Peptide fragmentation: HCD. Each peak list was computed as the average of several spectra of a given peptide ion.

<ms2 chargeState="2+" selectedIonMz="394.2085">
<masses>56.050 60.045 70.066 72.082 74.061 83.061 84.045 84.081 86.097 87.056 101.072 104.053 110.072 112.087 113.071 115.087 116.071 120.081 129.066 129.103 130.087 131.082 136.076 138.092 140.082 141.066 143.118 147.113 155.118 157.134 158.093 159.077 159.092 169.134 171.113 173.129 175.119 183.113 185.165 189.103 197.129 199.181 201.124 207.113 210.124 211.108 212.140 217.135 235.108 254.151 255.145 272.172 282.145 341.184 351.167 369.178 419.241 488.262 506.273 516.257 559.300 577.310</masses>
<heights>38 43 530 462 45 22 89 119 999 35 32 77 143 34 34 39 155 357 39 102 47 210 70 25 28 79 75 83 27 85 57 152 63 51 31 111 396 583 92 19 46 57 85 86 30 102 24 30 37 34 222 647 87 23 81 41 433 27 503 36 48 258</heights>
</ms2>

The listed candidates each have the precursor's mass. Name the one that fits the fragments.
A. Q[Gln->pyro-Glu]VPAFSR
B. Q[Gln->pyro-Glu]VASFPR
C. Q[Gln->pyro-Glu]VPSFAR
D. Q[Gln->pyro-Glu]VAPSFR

Select B (Q[Gln->pyro-Glu]VASFPR). Compare the matched b and y ions: 3 for A, 8 for B, 3 for C and 5 for D.

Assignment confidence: firm, 99%
Explained peaks: {"S immonium": 60.045, "P immonium": 70.066, "V immonium": 72.082, "a1": 84.045, "R-17 immonium": 112.087, "F immonium": 120.081, "int(AS-28)": 131.082, "int(AS-18)": 141.066, "int(VA-28)": 143.118, "y1-17": 158.093, "int(AS)": 159.077, "int(VA)": 171.113, "y1": 175.119, "a2": 183.113, "int(SF-28)": 207.113, "b2": 211.108, "int(SF)": 235.108, "a3": 254.151, "y2-17": 255.145, "y2": 272.172, "b3": 282.145, "a4": 341.184, "b4-18": 351.167, "b4": 369.178, "y3": 419.241, "y4-18": 488.262, "y4": 506.273, "y5-18": 559.300, "y5": 577.310}